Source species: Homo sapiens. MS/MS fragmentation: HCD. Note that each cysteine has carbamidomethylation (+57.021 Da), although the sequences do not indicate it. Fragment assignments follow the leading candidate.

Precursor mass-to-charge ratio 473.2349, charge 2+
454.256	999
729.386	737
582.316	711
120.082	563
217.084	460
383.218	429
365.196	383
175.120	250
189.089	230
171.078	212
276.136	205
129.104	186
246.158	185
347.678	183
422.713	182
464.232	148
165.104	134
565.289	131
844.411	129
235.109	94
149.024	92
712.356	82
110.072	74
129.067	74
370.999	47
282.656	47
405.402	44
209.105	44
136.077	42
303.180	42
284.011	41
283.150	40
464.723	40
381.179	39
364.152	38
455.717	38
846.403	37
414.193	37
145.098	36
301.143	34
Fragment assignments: {"175.120": "y1 +R", "246.158": "y2 +A", "383.218": "y3 +H", "454.256": "y4 +A", "582.316": "y5 +Q", "729.386": "y6 +F", "365.196": "y6++", "844.411": "y7 +D", "422.713": "y7++", "217.084": "b2 +TD", "364.152": "b3 +F", "565.289": "y5-NH3", "283.150": "y5-NH3++", "712.356": "y6-NH3", "414.193": "y7-NH3++", "189.089": "a2", "464.232": "precursor-H2O++", "464.723": "precursor-NH3++", "209.105": "int AH", "276.136": "int FQ", "110.072": "immonium H", "120.082": "immonium F"}
Candidate peptides:
- TDFQAHAR, firm, 99%
Mods: none
Chemical formula: C40H60N14O13
Precursor mass error: +9.3 ppm
Bonds covered: 7 of 7
Source protein: 2-Hydroxyacid oxidase 2 (HAO2, Q9NYQ3)
Protein's organism: Homo sapiens
Measured neutral mass: 944.455 Da